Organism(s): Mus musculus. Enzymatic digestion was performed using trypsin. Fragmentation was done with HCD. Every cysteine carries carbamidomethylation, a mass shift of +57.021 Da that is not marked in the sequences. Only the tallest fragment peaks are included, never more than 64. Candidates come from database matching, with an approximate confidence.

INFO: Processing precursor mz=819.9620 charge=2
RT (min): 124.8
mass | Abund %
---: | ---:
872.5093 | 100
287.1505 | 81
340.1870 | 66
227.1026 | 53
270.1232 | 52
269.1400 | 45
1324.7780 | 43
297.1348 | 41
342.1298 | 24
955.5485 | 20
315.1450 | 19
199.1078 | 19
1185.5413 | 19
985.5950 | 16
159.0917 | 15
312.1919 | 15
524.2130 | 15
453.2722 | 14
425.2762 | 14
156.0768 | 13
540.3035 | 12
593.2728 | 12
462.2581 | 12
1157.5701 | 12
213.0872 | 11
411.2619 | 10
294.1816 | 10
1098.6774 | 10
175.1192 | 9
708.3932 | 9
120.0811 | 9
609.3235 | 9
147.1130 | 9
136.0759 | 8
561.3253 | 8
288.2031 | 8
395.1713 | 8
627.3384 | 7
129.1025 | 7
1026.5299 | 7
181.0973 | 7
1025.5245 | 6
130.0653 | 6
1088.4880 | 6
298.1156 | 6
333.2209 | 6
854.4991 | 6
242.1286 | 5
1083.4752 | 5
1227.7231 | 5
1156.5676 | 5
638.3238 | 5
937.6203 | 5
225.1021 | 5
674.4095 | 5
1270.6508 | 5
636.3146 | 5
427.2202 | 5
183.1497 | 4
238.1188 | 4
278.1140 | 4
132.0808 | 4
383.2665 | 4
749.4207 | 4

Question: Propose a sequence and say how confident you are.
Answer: QWPELIPTLVESVK, 99%

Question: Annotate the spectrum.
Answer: y1-H2O at 129.1025; y1 at 147.1130; imm(W) at 159.0917; PT-H2O internal at 181.0973; PT internal at 199.1078; PE internal at 227.1026; a2 at 287.1505; IPT-H2O internal at 294.1816; b2-H2O at 297.1348; b2-NH3 at 298.1156; IPT internal at 312.1919; b2 at 315.1450; PEL internal at 340.1870; b3-NH3 at 395.1713; PTLV internal at 411.2619; LIPT internal at 425.2762; PELI internal at 453.2722; y4 at 462.2581; b4-NH3 at 524.2130; PTLVE internal at 540.3035; y5 at 561.3253; PTLVES internal at 627.3384; b5-H2O at 636.3146; y6 at 674.4095; y8-H2O at 854.4991; y8 at 872.5093; y9 at 985.5950; y10 at 1098.6774; y11 at 1227.7231; y12 at 1324.7780

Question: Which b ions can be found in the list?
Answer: b2.

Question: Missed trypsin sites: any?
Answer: Missed sites: 0.

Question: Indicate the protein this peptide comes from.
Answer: Importin-11 (Ipo11, Q8K2V6), residues 124 to 137.